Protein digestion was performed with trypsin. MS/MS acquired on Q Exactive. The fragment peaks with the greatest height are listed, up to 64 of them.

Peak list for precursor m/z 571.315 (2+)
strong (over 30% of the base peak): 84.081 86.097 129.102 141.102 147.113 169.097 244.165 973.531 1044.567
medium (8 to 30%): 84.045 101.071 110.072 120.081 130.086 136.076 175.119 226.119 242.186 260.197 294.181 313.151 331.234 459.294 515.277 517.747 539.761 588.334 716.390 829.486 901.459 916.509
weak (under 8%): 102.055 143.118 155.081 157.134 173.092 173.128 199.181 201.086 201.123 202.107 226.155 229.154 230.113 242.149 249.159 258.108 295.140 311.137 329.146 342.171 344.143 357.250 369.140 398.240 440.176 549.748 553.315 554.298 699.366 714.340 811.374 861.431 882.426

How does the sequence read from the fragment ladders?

A precursor at m/z 571.315 with charge 2+ means a neutral mass of 1140.615 Da.

With water plus a proton (19.018) as the starting point, the y ladder from the C-terminus reads:
y1 147.113: +128.095 = K
y2 260.197: +113.084 = L/I
y3 331.234: +71.037 = A
y4 459.294: +128.060 = Q
y5 588.334: +129.040 = E
y6 716.390: +128.056 = Q
y8 916.509: +200.119 = a mass that would fit L/I + S, or T + V
y9 973.531: +57.022 = G
y10 1044.567: +71.036 = A
Whole peptide (MH+) minus the last y ion: 97.06 = P

b ladder (N-terminus first), start = proton (1.007):
b2 169.097: +168.090 = a mass that would fit A + P
b3 226.119: +57.022 = G
b4 313.151: +87.032 = S
b6 554.298: +241.147 = a mass that would fit L/I + Q
b? 882.426: +328.128 = unidentified residues
Difference between MH+ less water and the last b ion: 241.19 = a mass that would fit K + L/I

Joining the ladders at b 313.151 and y 716.390: 113.09 = L/I

Peptide: PAGSLQEQALK | calculated mass: 1140.614 Da. The masses do not tell L from I, so that choice is not read from the ladders.

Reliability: 99%
Fragment annotation: {"147.113": "y1", "260.197": "y2", "331.234": "y3", "459.294": "y4", "588.334": "y5", "716.390": "y6", "916.509": "y8", "973.531": "y9", "1044.567": "y10", "169.097": "b2", "226.119": "b3", "313.151": "b4", "554.298": "b6", "882.426": "b9", "129.102": "y1-H2O", "130.086": "y1-NH3", "242.186": "y2-H2O", "699.366": "y6-NH3", "295.140": "b4-H2O", "141.102": "a2", "173.128": "internal-SL-CO", "201.123": "internal-SL", "230.113": "internal-QE-CO", "242.149": "internal-LQ", "258.108": "internal-QE", "311.137": "internal-EQA-H2O", "329.146": "internal-EQA", "84.045": "Imm-E-H2O", "84.081": "Imm-K-NH3", "86.097": "Imm-L/I", "101.071": "Imm-Q", "102.055": "Imm-E"}